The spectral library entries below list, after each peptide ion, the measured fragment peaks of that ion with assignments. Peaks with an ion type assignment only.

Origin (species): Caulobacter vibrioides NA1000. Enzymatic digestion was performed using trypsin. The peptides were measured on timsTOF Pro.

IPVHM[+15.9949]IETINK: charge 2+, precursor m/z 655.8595
BEGIN PEAKS
261.156[70] (y2)
310.211[26] (b3)
374.236[41] (y3)
398.186[21] (HM[+15.9949]I internal)
469.246[34] (b8(2+))
492.745[24] (y8-17(2+))
501.257[106] (y8(2+))
594.302[24] (b5)
717.420[49] (y6)
919.460[23] (b8-18)
937.500[84] (b8)
1001.509[257] (y8)
1197.632[342] (y10)
1310.713[999] (precursor)
END PEAKS
Probability: 0.99